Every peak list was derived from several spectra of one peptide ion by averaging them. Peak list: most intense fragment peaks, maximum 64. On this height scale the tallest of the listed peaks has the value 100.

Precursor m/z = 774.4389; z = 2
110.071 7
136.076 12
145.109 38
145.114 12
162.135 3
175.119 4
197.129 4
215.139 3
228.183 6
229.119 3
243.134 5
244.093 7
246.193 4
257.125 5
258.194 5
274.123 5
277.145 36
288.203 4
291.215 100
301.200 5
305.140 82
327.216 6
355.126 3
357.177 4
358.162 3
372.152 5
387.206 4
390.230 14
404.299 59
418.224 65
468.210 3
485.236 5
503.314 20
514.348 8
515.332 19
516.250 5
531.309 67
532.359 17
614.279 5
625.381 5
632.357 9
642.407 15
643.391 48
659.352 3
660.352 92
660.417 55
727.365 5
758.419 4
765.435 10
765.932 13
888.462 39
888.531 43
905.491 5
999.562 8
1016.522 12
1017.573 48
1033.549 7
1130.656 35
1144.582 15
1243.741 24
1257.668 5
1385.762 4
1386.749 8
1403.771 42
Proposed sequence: [iTRAQ4plex]-C[Carbamidomethyl]LLELDQQIK[iTRAQ4plex]
Certainty: 99%
Alternative assignments: none
Modified residues: an iTRAQ 4-plex tag on the N-terminus, carbamidomethylation on C1 and an iTRAQ 4-plex tag on K10
Formula: C62[13C]6H118N16[15N]2O20S
Matched intensity: 86%
Backbone bonds with an ion: 8 of 9
Stretches of unproven order: L5-D6
Assigned peaks: 145.109 (tag ion) | 215.139 (int LE-CO) | 229.119 (int LD) | 243.134 (int LE) | 244.093 (int DQ) | 257.125 (int QQ) | 277.145 (a1) | 291.215 (y1) | 305.140 (b1) | 357.177 (int LDQ) | 358.162 (int ELD) | 372.152 (int DQQ) | 390.230 (a2) | 404.299 (y2) | 418.224 (b2) | 485.236 (int LDQQ) | 503.314 (a3) | 514.348 (y3-H2O) | 515.332 (y3-NH3) | 531.309 (b3) | 532.359 (y3) | 632.357 (a4) | 642.407 (y4-H2O) | 643.391 (y4-NH3) | 660.352 (b4) | 660.417 (y4) | 758.419 (y5-NH3) | 765.435 (precursor-H2O 2+) | 765.932 (precursor-NH3 2+) | 888.462 (b6) | 888.531 (y6) | 999.562 (y7-H2O) | 1016.522 (b7) | 1017.573 (y7) | 1130.656 (y8) | 1144.582 (b8) | 1243.741 (y9) | 1257.668 (b9)

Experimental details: Taxon: Plasmodium falciparum. The fragments were produced by HCD.